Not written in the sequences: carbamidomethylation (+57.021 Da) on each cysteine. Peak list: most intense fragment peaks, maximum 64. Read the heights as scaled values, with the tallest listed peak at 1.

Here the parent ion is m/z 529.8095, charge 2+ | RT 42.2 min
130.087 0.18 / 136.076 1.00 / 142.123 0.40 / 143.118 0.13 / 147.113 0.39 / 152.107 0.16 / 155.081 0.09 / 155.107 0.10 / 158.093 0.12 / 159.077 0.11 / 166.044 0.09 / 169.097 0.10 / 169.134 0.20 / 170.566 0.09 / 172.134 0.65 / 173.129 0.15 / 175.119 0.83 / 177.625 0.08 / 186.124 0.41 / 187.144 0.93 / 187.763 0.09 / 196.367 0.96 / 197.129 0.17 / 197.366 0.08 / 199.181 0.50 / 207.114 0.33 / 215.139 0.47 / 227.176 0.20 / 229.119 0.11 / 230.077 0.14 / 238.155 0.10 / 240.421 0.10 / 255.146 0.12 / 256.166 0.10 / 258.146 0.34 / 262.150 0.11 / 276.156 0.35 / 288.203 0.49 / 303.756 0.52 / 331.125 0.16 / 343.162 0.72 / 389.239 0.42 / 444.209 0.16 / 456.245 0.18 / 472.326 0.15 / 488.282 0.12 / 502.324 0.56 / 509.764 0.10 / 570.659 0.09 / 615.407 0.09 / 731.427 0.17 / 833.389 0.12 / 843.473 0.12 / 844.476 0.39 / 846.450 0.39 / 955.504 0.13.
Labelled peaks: 147.113 = y1 +K | 276.156 = y2 +E | 389.239 = y3 +L | 502.324 = y4 +L | 615.407 = y5 +I | 844.476 = y7 +ND | 215.139 = b2 +LT | 444.209 = b4 +ND | 130.087 = y1-17 | 258.146 = y2-18 | 197.129 = b2-18 | 187.144 = a2 | 331.125 = internal TND | 343.162 = internal NDI | 456.245 = internal NDIL
Putative peptide: LTNDILLEK
Est. probability: 99%
Mods: none
Calculated monoisotopic mass: 1057.6019 Da
Error: +2.4 ppm
Intensity explained: 35%
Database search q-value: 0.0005
From protein: Afamin (AFM, F7B3I5)
Residues: 89-97
Neutral mass: 1057.604 Da

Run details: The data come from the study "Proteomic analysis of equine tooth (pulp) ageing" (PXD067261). The sample was taken from Equus caballus. Sample conditions: material: dental pulp of cheek tooth; extract: guanidine hydrochloride extract. Enzymatic digestion was performed using trypsin. Instrument = Q Exactive HF.